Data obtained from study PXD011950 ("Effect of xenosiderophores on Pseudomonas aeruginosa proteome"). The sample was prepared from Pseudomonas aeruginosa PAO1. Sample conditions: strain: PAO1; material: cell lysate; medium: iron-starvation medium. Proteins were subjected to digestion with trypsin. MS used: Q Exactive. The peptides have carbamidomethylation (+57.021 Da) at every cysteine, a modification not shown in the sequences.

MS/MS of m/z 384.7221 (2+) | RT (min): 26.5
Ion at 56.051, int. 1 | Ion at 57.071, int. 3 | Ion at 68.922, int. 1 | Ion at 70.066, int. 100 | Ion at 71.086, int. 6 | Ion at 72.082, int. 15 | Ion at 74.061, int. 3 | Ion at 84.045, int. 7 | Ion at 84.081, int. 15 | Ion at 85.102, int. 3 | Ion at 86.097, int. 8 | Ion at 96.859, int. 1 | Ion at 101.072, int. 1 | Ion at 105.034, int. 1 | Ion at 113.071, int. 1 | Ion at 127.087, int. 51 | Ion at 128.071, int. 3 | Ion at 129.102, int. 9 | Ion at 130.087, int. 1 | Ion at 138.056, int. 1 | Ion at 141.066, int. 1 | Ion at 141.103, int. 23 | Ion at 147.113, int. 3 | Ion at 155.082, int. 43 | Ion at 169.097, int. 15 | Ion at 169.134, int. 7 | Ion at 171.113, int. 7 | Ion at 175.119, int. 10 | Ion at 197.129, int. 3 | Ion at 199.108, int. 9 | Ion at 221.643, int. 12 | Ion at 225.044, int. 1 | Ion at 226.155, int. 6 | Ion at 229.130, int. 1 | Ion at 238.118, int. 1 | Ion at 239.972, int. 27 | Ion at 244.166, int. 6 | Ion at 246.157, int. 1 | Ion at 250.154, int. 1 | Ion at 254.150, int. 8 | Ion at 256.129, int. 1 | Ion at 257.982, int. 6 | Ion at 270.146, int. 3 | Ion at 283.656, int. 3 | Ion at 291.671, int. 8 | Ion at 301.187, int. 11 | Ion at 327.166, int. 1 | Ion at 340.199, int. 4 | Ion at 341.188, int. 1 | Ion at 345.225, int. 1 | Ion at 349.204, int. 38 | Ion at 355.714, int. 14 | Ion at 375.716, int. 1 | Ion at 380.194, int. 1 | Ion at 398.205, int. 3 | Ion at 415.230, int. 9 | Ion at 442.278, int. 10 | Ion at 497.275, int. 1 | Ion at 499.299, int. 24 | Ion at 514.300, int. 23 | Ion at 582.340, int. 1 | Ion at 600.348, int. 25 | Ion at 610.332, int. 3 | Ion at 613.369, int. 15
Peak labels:
ion	m/z
imm. P	70.07
imm. V	72.08
imm. T	74.06
a2	141.10
b2	169.10
internal PV-CO	169.13
internal VA	171.11
y1	175.12
internal PV	197.13
internal PT	199.11
y4++	221.64
y2-NH3	229.13
internal PTG-H2O	238.12
y2	246.16
y5++	250.15
internal PTG	256.13
b3	270.15
y6-H2O++	291.67
b4	327.17
y7-H2O++	340.20
y3	345.23
y7++	349.20
precursor-H2O++	375.72
y4	442.28
y5	499.30
y6-H2O	582.34
y6	600.35
Sequence: APTGPVAR
Reliability: high, 99%
Formula: C33H57N11O10
Mass error: +0.9 ppm
Share of listed intensity explained: 52%
Bonds covered: 7 of 7
Source protein: 3-methylmercaptopropionyl-CoA dehydrogenase (PA4199, Q9HWI2)
Neutral mass: 767.430 Da
Order not fixed by the main ion series: none
Looks chimeric with: GPVVNGPK [z=2] - y1 147.11, b2 155.08, y2 244.17, b3 254.15, y3 301.19, y4 415.23, y5 514.30, y6 613.37